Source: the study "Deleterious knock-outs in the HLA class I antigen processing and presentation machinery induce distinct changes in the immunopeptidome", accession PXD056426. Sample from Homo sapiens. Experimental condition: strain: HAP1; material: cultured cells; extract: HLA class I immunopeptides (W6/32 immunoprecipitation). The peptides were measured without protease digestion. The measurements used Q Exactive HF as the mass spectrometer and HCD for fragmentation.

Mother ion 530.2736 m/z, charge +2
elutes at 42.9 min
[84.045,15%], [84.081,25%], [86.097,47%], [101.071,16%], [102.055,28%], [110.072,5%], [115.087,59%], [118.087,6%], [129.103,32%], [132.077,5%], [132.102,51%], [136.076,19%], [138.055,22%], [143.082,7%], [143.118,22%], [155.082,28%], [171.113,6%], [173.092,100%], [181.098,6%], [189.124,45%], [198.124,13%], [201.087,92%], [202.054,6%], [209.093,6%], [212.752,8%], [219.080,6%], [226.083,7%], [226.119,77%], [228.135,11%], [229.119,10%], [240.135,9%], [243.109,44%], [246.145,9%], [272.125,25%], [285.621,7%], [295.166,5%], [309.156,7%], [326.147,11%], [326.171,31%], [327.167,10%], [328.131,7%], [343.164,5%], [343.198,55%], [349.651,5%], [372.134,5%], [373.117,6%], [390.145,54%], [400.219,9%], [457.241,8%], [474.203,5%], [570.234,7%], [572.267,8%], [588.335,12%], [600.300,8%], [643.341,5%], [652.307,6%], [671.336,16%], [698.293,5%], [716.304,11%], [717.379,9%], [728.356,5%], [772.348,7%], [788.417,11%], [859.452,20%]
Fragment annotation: {"132.10": "y1 +L", "189.12": "y2 +G", "588.34": "y6", "717.38": "y7 +E", "788.42": "y8 +A", "859.45": "y9 +A", "201.09": "b2 +AE", "272.13": "b3 +A", "343.16": "b4 +A", "600.30": "b6 +EK", "772.35": "b8 +GD", "171.11": "y2-H2O", "173.09": "a2", "400.22": "int. AAEK", "84.05": "E-H2O immonium", "84.08": "K-NH3 immonium", "86.10": "L/I immonium", "102.06": "E immonium"}
Interpretation: AEAAEKGDVGL (99%)
Monoisotopic mass: 1058.5244 Da
Mass error: +7.8 ppm
Bonds covered: 8 of 10
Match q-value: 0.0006
Organism: Homo sapiens
Neutral mass: 1058.533 Da
Order taken from the database: A1-E2, G7-D8